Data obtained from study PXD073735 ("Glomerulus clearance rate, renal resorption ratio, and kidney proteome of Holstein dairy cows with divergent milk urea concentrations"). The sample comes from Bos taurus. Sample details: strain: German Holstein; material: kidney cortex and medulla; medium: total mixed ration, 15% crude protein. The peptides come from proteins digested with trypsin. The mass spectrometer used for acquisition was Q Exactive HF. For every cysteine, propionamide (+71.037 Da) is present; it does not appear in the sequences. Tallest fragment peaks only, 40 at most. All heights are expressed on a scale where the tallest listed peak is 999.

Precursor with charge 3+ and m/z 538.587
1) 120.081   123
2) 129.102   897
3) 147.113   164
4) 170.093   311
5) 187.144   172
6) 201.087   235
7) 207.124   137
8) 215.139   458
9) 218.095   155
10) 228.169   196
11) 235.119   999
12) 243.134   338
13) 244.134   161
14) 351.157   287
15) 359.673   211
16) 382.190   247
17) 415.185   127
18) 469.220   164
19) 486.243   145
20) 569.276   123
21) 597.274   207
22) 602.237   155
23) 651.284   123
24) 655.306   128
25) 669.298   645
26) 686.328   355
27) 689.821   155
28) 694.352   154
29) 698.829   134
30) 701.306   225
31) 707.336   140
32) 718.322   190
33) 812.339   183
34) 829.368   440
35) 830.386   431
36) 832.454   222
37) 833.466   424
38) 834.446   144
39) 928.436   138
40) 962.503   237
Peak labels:
- 686.328: y6
- 228.169: b2
- 701.306: b6
- 351.157: b6(2+)
- 829.368: b7
- 415.185: b7(2+)
- 928.436: b8
- 655.306: b11(2+)
- 698.829: b12(2+)
- 201.087: y2-NH3
- 669.298: y6-NH3
- 812.339: b7-NH3
- 689.821: b12-H2O(2+)
- 469.220: PHFS internal
- 597.274: PHFSQ internal
- 120.081: imm F
Call: VKDENDQVPHFSQA (prob. 90%)
Mods: none
Theoretical neutral mass: 1612.7481 Da
Matched intensity: 36%
Source protein: Cadherin-16 (CDH16, Q5E9G7)
Protein positions: 116-129
Residues the ladder does not order: V1-K2, D3-D6, P9-F11, Q13-A14